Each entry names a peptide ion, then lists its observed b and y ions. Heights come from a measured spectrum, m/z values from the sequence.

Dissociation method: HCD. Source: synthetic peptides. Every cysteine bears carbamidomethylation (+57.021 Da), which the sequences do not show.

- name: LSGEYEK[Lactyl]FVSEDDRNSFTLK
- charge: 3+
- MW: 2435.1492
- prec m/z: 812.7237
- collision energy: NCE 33
(147.113 53) "y1"
(201.123 52) "b2"
(258.145 15) "b3"
(260.197 33) "y2"
(361.245 24) "y3"
(387.187 23) "b4"
(433.248 4) "y7^2"
(490.762 14) "y8^2"
(508.313 4) "y4"
(550.251 4) "b5"
(595.345 6) "y5"
(612.796 5) "y10^2"
(656.312 37) "y11^2"
(679.293 11) "b6"
(705.847 31) "y12^2"
(709.388 4) "y6"
(779.381 64) "y13^2"
(865.489 26) "y7"
(879.439 73) "y14^2"
(943.960 56) "y15^2"
(980.516 43) "y8"
(1025.492 56) "y16^2"
(1026.478 34) "b8"
(1090.013 6) "y17^2"
(1095.543 34) "y9"
(1118.524 40) "y18^2"
(1162.040 43) "y19^2"
(1224.585 20) "y10"
(1311.618 100) "y11"
(1410.686 49) "y12"
(1557.754 48) "y13"
(1757.870 7) "y14"
(1886.913 3) "y15"

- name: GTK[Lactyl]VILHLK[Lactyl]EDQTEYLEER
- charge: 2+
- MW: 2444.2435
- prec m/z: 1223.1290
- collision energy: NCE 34
(175.119 100) "y1"
(304.162 37) "y2"
(359.193 83) "b3"
(458.261 82) "b4"
(571.345 24) "b5"
(709.352 25) "y5"
(881.418 38) "y13^2"
(934.572 31) "b8"
(1067.500 37) "y8"
(1134.688 30) "b9"
(1182.527 32) "y9"
(1311.570 38) "y10"
(1511.686 72) "y11"
(1624.770 70) "y12"
(1761.829 53) "y13"
(1874.913 45) "y14"

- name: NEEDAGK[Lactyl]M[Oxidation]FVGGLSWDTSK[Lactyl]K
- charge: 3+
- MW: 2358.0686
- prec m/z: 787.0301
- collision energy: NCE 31
(147.113 61) "y1"
(244.093 17) "b2"
(347.229 100) "y2"
(373.135 9) "b3"
(408.672 4) "b7^2"
(434.261 18) "y3"
(462.227 6) "y7^2"
(482.190 20) "b8^2"
(535.309 11) "y4"
(547.280 10) "y9^2"
(559.199 3) "b5"
(605.258 4) "b10^2"
(616.221 1) "b6"
(650.336 21) "y5"
(698.859 5) "y12^2"
(762.338 1) "b14^2"
(816.337 9) "b7"
(836.415 24) "y6"
(936.464 1) "y16^2"
(963.372 4) "b8"
(963.415 1) "b17^2"
(1036.531 2) "y8"
(1093.552 7) "y9"
(1110.441 6) "b9"
(1150.574 31) "y10"
(1249.642 7) "y11"
(1323.552 2) "b12"
(1396.711 5) "y12"
(1543.746 1) "y13"

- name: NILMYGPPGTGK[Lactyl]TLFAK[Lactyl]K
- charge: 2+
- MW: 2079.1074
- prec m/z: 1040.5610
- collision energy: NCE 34
(147.113 18) "y1"
(228.134 100) "b2"
(341.218 98) "b3"
(347.229 14) "y2"
(418.266 14) "y3"
(472.259 13) "b4"
(565.334 11) "y4"
(694.893 41) "y12^2"
(1036.604 9) "y8"
(1194.673 11) "y10"
(1291.726 31) "y11"
(1388.778 64) "y12"
(1445.800 39) "y13"
(1608.863 20) "y14"

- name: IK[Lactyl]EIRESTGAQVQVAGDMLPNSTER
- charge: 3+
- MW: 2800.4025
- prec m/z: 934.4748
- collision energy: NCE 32
(175.119 77) "y1"
(314.207 27) "b2"
(352.172 8) "y6^2"
(443.250 14) "b3"
(492.241 10) "y4"
(515.282 15) "b8^2"
(543.793 8) "b9^2"
(556.334 3) "b4"
(579.312 18) "b10^2"
(643.341 51) "b11^2"
(692.875 38) "b12^2"
(703.337 100) "y6"
(709.341 1) "y13^2"
(712.435 2) "b5"
(756.904 15) "b13^2"
(816.421 23) "y7"
(841.478 3) "b6"
(870.468 33) "b16^2"
(947.461 11) "y8"
(993.502 10) "b18^2"
(1029.557 20) "b8"
(1062.488 4) "y9"
(1086.579 1) "b9"
(1119.510 51) "y10"
(1157.616 10) "b10"
(1190.547 49) "y11"
(1244.608 5) "y23^2"
(1285.675 9) "b11"
(1289.615 29) "y12"
(1384.743 41) "b12"
(1512.802 2) "b13"
(1611.870 8) "b14"

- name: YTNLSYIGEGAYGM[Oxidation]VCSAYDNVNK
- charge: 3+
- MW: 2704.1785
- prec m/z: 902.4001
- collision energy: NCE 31
(131.081 6) "y2^2"
(147.113 49) "y1"
(261.156 73) "y2"
(265.118 22) "b2"
(360.224 29) "y3"
(379.161 53) "b3"
(412.201 3) "y7^2"
(474.267 57) "y4"
(492.245 34) "b4"
(535.732 7) "y9^2"
(579.277 15) "b5"
(589.294 63) "y5"
(687.295 3) "y12^2"
(742.341 31) "b6"
(752.357 69) "y6"
(823.394 58) "y7"
(832.856 2) "y15^2"
(855.425 11) "b7"
(910.427 100) "y8"
(912.446 5) "b8"
(1041.489 7) "b9"
(1063.962 14) "y19^2"
(1098.510 12) "b10"
(1169.526 1) "y10"
(1169.547 65) "b11"
(1332.611 10) "b12"
(1373.582 4) "y12"
(1389.632 1) "b13"
(1536.646 1) "y13"
(1536.667 6) "b14"

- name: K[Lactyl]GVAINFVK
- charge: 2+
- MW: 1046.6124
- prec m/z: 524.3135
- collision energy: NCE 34
(147.113 70) "y1"
(246.181 19) "y2"
(258.145 63) "b2"
(328.192 2) "b6^2"
(357.213 96) "b3"
(393.250 22) "y3"
(428.250 19) "b4"
(507.293 36) "y4"
(541.334 7) "b5"
(620.377 31) "y5"
(655.377 14) "b6"
(691.414 82) "y6"
(790.482 47) "y7"
(802.446 11) "b7"
(847.504 100) "y8"
(901.514 1) "b8"